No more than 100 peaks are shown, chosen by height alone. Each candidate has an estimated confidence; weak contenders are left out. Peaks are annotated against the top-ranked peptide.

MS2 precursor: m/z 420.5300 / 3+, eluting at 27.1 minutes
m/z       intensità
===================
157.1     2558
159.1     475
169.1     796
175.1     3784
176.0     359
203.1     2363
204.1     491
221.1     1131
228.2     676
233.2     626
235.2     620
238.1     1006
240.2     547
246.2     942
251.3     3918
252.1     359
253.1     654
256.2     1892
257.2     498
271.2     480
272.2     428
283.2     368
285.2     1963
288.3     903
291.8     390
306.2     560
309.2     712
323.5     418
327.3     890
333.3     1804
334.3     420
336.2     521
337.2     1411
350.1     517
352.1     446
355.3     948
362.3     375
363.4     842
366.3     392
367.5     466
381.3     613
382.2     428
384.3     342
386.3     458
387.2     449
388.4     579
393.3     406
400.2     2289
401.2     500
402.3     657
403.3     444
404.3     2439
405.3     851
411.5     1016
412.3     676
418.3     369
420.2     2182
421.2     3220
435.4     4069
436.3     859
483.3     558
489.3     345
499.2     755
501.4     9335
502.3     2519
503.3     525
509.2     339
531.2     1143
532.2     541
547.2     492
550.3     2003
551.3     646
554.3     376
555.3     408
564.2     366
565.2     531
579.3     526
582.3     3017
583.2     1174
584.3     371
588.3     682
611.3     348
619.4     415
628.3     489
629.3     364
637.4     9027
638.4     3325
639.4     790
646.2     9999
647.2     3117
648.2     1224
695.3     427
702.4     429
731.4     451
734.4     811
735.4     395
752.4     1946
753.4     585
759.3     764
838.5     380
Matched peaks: 246.2: y2; 333.3: y3; 404.3: y4; 501.4: y5; 251.3: y5++; 285.2: b2; 400.2: b3; 531.2: b4; 646.2: b5; 759.3: b6; 386.3: y4-H2O; 401.2: b3 isotope; 405.3: y4 isotope; 502.3: y5 isotope; 532.2: b4 isotope; 647.2: b5 isotope
Best candidate: M(ox)HDMDIPASVK - confident
Mods: oxidation on M1
Precursor mass error: -0.3 ppm
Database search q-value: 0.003

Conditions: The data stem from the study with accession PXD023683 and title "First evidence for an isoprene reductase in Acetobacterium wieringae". Conditions of this sample: organism: enrichment culture (Acetobacterium wieringae and Comamonas sp.); material: cells; medium: H2/bicarbonate minimal medium; treatment: no isoprene; time: 10 days. The digestion used trypsin. Spectra from Orbitrap Fusion Lumos, fragmentation method HCD. Fragment masses are of low resolution, good to about 0.5 m/z.